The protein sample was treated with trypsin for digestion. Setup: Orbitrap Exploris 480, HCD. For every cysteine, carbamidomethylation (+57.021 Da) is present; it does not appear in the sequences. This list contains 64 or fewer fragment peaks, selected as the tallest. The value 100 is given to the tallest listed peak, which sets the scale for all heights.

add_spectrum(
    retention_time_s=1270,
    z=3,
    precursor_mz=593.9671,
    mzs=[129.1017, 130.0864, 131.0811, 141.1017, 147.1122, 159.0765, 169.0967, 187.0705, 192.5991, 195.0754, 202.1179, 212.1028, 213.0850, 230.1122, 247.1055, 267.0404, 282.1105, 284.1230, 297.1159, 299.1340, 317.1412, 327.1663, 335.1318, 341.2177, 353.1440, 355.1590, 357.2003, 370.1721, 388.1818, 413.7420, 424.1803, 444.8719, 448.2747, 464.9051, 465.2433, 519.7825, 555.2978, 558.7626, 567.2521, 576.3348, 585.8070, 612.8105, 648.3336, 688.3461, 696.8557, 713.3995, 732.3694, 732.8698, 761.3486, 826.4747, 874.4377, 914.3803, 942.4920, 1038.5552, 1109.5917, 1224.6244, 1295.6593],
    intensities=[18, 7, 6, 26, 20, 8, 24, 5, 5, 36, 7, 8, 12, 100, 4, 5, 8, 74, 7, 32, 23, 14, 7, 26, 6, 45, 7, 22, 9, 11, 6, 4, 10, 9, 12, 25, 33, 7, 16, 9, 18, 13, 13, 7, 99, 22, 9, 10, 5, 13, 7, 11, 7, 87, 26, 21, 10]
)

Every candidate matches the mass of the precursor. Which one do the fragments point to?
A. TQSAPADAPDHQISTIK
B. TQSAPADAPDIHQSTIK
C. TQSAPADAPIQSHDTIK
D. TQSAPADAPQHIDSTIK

B, sequence TQSAPADAPDIHQSTIK.

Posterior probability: 99%
Fragment annotation: y1-H2O (129.1017), y1-NH3 (130.0864), int(SA-CO) (131.0811), int(AP-CO) (141.1017), y1 (147.1122), int(SA) (159.0765), int(AP) (169.0967), int(AD) (187.0705), a2 (202.1179), b2-H2O (212.1028), b2-NH3 (213.0850), b2 (230.1122), int(PAD) (284.1230), b3-H2O (299.1340), b3 (317.1412), int(SAPA) (327.1663), int(APAD) (355.1590), y6^2 (357.2003), b4-H2O (370.1721), b4 (388.1818), y7^2 (413.7420), y4 (448.2747), y9^2 (519.7825), y10^2 (555.2978), y5 (576.3348), y11^2 (612.8105), y12^2 (648.3336), y13-NH3^2 (688.3461), y13^2 (696.8557), y6 (713.3995), y14^2 (732.3694), y14^2+i (732.8698), y7 (826.4747), y9 (1038.5552), y10 (1109.5917), y11 (1224.6244), y12 (1295.6593)